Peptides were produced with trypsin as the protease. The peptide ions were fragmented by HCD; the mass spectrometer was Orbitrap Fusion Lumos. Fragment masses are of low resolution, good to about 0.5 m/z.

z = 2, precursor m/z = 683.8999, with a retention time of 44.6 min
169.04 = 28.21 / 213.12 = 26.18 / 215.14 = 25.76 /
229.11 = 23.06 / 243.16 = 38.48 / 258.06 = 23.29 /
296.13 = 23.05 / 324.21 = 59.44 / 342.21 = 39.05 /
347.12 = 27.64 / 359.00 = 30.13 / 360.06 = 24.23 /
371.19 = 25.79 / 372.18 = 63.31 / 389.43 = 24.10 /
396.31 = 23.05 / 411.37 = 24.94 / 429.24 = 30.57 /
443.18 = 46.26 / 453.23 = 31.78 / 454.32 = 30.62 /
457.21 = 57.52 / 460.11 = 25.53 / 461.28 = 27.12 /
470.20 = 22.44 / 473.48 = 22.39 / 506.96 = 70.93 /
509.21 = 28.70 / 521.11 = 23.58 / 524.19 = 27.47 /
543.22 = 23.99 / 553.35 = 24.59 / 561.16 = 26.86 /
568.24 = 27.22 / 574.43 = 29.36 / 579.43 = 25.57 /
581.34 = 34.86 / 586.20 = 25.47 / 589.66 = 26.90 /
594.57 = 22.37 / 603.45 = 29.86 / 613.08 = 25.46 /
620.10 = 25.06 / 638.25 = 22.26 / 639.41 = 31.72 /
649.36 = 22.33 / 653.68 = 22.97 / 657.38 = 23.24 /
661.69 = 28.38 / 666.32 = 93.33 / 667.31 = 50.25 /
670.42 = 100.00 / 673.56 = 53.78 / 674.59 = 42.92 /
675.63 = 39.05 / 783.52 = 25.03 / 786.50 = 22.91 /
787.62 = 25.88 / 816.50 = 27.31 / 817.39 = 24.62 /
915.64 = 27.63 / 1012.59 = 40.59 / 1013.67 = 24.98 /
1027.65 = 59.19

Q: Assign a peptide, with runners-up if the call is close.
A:
#1 (-17.03)-QVIEQIVINTVK	near certain

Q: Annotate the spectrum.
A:
324.21 b3
673.56 y6
581.34 b5
453.23 b4
574.43 y5
347.12 y3
461.28 y4
553.35 a5
786.50 y7

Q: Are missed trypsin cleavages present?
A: None present.

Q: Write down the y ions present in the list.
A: y3, y4, y5, y6 and y7.

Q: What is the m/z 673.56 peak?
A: m/z 673.56, ion y6, the last 6 residues (VINTVK), charge 1+.